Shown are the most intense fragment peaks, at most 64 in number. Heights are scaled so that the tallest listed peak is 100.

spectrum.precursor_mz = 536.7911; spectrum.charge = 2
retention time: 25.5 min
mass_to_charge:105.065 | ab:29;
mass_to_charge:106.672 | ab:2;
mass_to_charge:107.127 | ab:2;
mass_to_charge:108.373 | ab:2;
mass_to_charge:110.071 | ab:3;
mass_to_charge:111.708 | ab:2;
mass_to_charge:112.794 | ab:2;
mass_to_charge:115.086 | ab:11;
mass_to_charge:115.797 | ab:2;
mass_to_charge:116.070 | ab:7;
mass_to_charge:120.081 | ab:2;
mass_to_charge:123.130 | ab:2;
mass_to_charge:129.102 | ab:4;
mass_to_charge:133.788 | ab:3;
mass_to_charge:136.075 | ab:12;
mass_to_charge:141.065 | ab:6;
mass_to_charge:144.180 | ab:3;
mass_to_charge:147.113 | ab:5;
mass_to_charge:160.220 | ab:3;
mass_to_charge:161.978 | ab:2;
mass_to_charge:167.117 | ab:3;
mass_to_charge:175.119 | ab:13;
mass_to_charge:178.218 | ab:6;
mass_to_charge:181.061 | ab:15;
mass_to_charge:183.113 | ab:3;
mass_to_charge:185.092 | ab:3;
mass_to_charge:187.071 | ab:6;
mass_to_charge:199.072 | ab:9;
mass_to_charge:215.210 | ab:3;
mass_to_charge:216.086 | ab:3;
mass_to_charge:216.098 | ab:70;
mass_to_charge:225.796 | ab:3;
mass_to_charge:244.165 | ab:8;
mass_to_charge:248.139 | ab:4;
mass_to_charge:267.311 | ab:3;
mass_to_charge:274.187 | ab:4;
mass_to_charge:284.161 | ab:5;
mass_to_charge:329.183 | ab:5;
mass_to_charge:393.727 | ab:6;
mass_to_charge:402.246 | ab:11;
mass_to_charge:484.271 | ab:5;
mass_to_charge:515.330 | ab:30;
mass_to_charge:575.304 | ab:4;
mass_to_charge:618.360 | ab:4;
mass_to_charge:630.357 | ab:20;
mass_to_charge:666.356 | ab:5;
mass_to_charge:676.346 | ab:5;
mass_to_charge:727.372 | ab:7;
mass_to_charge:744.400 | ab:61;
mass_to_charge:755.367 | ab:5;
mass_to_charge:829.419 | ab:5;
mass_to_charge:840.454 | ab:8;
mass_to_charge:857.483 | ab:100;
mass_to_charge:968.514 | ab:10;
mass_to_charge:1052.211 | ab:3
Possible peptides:
#1 SQLNDIQVR | 99%
Modifications: none
From protein: DUF5977 domain-containing protein (Fjoh_2055, A5FI79)
Location: 195-203
Species: Flavobacterium johnsoniae
Fragment matches: 175.119 -> y1, 274.187 -> y2, 402.246 -> y3, 515.330 -> y4, 630.357 -> y5, 744.400 -> y6, 857.483 -> y7, 216.098 -> b2, 329.183 -> b3, 727.372 -> y6-NH3, 840.454 -> y7-NH3, 968.514 -> y8-NH3, 484.271 -> y8-H2O 2+, 199.072 -> b2-NH3

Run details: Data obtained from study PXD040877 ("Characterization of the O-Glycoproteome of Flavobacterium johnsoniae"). This one is from Flavobacterium johnsoniae UW101. The sample: strain: UW101; extract: SDS-PAGE gel bands, trypsin digest. The digest was prepared with trypsin. Recorded on Orbitrap Fusion Lumos.